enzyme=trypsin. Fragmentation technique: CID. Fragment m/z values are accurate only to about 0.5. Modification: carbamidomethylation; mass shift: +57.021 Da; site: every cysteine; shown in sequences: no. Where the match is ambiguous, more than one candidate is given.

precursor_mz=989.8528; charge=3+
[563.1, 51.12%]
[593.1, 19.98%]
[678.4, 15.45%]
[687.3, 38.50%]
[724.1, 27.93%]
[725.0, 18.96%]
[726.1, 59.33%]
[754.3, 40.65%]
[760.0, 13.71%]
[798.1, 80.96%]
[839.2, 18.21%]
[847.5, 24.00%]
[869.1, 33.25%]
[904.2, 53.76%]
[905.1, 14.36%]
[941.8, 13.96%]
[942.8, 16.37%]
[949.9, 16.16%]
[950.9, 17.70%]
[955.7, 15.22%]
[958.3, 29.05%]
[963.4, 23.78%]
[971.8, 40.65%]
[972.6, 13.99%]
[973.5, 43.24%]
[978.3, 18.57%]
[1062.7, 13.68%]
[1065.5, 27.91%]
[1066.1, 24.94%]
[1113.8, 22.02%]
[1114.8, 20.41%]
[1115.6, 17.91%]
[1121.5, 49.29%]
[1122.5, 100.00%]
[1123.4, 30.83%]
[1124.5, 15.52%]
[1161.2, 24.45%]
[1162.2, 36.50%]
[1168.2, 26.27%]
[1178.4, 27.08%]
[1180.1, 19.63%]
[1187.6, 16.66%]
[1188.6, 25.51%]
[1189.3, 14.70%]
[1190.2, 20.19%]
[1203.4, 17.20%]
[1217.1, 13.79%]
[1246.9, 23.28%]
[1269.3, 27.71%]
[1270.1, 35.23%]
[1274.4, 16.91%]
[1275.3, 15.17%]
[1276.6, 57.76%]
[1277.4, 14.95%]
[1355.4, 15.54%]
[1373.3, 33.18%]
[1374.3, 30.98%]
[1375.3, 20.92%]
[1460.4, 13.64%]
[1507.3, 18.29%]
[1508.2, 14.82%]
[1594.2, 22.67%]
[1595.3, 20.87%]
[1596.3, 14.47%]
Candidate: ALSSAYMPIGAVLVSPEITEVIYSQSNK - highly likely
PTMs: none | Elemental formula: C133H215N31O43S | Mass error: +1.9 ppm | Cleavages seen: 11 of 27 | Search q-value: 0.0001 | Stretches of unproven order: A1-A5, P8-V12, P16-T19, E20-V21, S24-K28
Peak assignments: {"1122.5": "y21^2+", "798.1": "y14^2+", "726.1": "y6", "904.2": "y16^2+", "563.1": "y5", "1121.5": "b22^2+", "754.3": "y13^2+", "687.3": "b14^2+", "1270.1": "y23^2+", "724.1": "b7", "847.5": "y15^2+", "593.1": "b6", "839.2": "y7", "950.9": "b19^2+", "1203.4": "b23^2+", "1274.4": "b13", "678.4": "b14-18^2+", "1275.3": "b13 M+1", "941.8": "b19-18^2+"}